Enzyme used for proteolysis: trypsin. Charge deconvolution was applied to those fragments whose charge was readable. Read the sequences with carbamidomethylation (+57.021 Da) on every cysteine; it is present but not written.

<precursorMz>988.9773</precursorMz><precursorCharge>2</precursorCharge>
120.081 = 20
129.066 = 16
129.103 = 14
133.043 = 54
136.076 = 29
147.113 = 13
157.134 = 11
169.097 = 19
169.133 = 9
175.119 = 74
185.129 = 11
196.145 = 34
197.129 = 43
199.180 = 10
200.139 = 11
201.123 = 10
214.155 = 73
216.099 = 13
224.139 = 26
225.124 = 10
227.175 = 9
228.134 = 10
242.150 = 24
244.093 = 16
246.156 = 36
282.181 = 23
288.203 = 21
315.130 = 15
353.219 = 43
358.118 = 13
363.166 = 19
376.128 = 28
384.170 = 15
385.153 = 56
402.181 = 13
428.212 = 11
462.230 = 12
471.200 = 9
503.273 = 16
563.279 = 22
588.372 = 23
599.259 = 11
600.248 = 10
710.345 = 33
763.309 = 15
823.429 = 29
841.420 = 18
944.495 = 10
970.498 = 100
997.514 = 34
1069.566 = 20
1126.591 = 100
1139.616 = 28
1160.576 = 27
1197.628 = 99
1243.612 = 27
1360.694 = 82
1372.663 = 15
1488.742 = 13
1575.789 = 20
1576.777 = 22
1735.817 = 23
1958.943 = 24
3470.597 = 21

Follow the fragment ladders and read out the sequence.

For the precursor at m/z 988.9773 in charge state 2+, the neutral mass is 1975.940 Da.

The y series goes from the C-terminus, and its starting value is water plus a proton (19.018):
y1 175.119: +156.101 = R
y2 246.156: +71.037 = A
y4 462.230: +216.074 = possibly D + T, or E + S (order not shown)
y5 563.279: +101.049 = T
y6 710.345: +147.066 = F
y7 823.429: +113.084 = L/I
y8 970.498: +147.069 = F
y9 1069.566: +99.068 = V
y10 1126.591: +57.025 = G
y11 1197.628: +71.037 = A
y12 1360.694: +163.066 = Y
y13 1488.742: +128.048 = Q
y14 1575.789: +87.047 = S
y15 1735.817: +160.028 = C(+57.02)
Step from the final y ion to the whole peptide (MH+): 241.13 = possibly L/I + Q (order not shown)

b series from the N-terminal end, starting value H+ (1.007):
b2 242.150: +241.143 = possibly L/I + Q (order not shown)
b3 402.181: +160.031 = C(+57.02)

Partial sequence: <241.143>CSQYAGVFLFT<216.074>AR. Read L as L or I.

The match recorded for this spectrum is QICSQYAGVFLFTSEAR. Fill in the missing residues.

The gap of 241.143 is QI, calculated 241.143.
The gap of 216.074 is SE, calculated 216.075.
Calculated mass 1975.946 Da; observed 1975.940 Da.

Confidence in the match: 99%
Labelled peaks: 120.081 (Imm-F), 129.066 (int. AG), 133.043 (Imm-C(cam)), 136.076 (Imm-Y), 175.119 (y1), 214.155 (a2), 216.099 (int. SQ), 224.139 (b2-H2O), 225.124 (b2-NH3), 228.134 (int. AGV), 242.150 (b2), 246.156 (y2), 358.118 (int. CSQ-H2O), 363.166 (int. QYA), 376.128 (int. CSQ), 384.170 (b3-H2O), 385.153 (b3-NH3), 402.181 (b3), 462.230 (y4), 471.200 (b4-H2O), 563.279 (y5), 599.259 (b5-H2O), 600.248 (b5-NH3), 710.345 (y6), 763.309 (b6-NH3), 823.429 (y7), 970.498 (y8), 1069.566 (y9), 1126.591 (y10), 1197.628 (y11), 1360.694 (y12), 1488.742 (y13), 1575.789 (y14), 1735.817 (y15)